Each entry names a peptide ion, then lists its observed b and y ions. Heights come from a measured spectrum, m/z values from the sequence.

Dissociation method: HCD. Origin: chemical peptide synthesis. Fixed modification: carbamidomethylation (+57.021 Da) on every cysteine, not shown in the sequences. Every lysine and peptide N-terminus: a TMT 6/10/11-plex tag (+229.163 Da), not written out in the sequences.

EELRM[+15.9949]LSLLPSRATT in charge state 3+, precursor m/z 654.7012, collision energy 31
[379.224, 33] b4^2+
[488.255, 100] b2
[632.336, 100] y6
[665.884, 67] b9^2+
[737.924, 67] y13^2+
[871.495, 33] b13^2+

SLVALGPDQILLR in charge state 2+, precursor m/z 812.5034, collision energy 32
[175.119, 39] y1
[288.203, 7] y2
[317.202, 43] b1
[401.287, 8] y3
[430.286, 67] b2
[514.371, 4] y4
[529.355, 90] b3
[600.392, 98] b4
[642.430, 100] y5
[713.476, 86] b5
[757.457, 2] y6
[770.497, 45] b6
[854.509, 27] y7
[911.531, 95] y8
[982.577, 55] b8
[1024.615, 47] y9
[1095.652, 79] y10
[1110.636, 18] b9
[1194.720, 44] y11
[1223.720, 12] b10
[1307.805, 23] y12
[1336.804, 11] b11
[1449.888, 11] b12

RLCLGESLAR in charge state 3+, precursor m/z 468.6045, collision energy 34
[175.119, 76] y1
[193.639, 12] b1^2+
[223.640, 1] y4^2+
[246.156, 12] y2
[250.181, 4] b2^2+
[330.197, 11] b3^2+
[359.240, 10] y3
[386.739, 4] b4^2+
[415.249, 9] b5^2+
[446.272, 53] y4
[479.771, 49] b6^2+
[499.355, 16] b2
[523.287, 100] b7^2+
[575.315, 20] y5
[579.829, 61] b8^2+
[615.347, 41] b9^2+
[632.336, 70] y6
[745.420, 13] y7
[905.451, 3] y8
[958.534, 2] b6
[1018.535, 3] y9
[1045.566, 6] b7

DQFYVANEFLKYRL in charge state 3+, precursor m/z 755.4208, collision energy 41
[132.102, 1] y1
[288.203, 7] y2
[345.197, 73] b1
[404.766, 5] y4^2+
[451.266, 10] y3
[461.308, 2] y5^2+
[473.256, 77] b2
[534.842, 11] y6^2+
[620.324, 100] b3
[691.903, 4] y9^2+
[741.438, 3] y10^2+
[783.387, 69] b4
[808.524, 10] y4
[822.969, 2] y11^2+
[882.456, 26] b5
[921.608, 7] y5
[953.493, 14] b6
[1067.536, 6] b7
[1068.677, 6] y6
[1196.578, 6] b8
[1311.762, 6] y8
[1343.647, 2] b9
[1382.799, 12] y9
[1481.868, 5] y10

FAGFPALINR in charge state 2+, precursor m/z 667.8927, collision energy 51
[175.119, 66] y1
[289.162, 12] y2
[377.239, 52] b1
[402.246, 6] y3
[448.276, 34] b2
[505.297, 92] b3
[515.330, 4] y4
[586.367, 2] y5
[652.366, 100] b4
[683.420, 7] y6
[749.418, 10] b5
[820.456, 16] b6
[887.510, 2] y8

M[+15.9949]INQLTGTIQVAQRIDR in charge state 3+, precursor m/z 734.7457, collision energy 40
[175.119, 100] y1
[280.169, 5] y4^2+
[290.146, 7] y2
[344.198, 2] y5^2+
[377.206, 15] b1
[379.717, 4] y6^2+
[403.230, 10] y3
[429.251, 5] y7^2+
[490.290, 7] b2
[493.281, 6] y8^2+
[549.823, 7] y9^2+
[559.331, 1] y4
[600.346, 5] y10^2+
[604.333, 11] b3
[628.857, 15] y11^2+
[679.381, 10] y12^2+
[687.390, 2] y5
[732.391, 20] b4
[735.923, 7] y13^2+
[758.427, 4] y6
[799.952, 6] y14^2+
[845.475, 6] b5
[856.974, 15] y15^2+
[857.495, 14] y7
[913.516, 17] y16^2+
[985.554, 5] y8
[1003.544, 2] b7
[1014.559, 1] b16^2+
[1098.638, 2] y9
[1104.592, 3] b8
[1199.686, 1] y10
[1256.707, 3] y11
[1357.755, 3] y12
[1470.839, 1] y13

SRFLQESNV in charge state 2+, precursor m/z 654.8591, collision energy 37
[118.086, 5] y1
[232.129, 20] y2
[317.202, 5] b1
[319.161, 4] y3
[367.232, 14] b4^2+
[431.261, 32] b5^2+
[448.204, 2] y4
[473.303, 11] b2
[495.782, 77] b6^2+
[539.298, 56] b7^2+
[596.320, 100] b8^2+
[620.372, 5] b3
[733.456, 11] b4
[861.514, 13] b5
[990.557, 14] b6
[992.516, 2] y8
[1077.589, 10] b7
[1191.632, 5] b8

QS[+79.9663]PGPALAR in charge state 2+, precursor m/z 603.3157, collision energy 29
[175.119, 15] y1
[246.156, 4] y2
[358.229, 11] b1
[359.240, 4] y3
[424.705, 1] y8^2+
[525.227, 28] b2
[527.330, 9] y5
[584.352, 2] y6
[679.301, 6] b4
[681.404, 100] y7
[847.391, 3] b6
[848.403, 2] y8
[960.475, 2] b7
[1031.512, 3] b8

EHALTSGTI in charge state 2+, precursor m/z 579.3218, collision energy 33
[132.102, 18] y1
[233.150, 44] y2
[340.700, 61] b4^2+
[391.224, 69] b5^2+
[434.740, 22] b6^2+
[463.251, 49] b7^2+
[478.251, 15] y5
[496.272, 51] b2
[513.775, 38] b8^2+
[567.309, 80] b3
[680.393, 100] b4
[781.441, 49] b5
[868.473, 21] b6
[925.494, 15] b7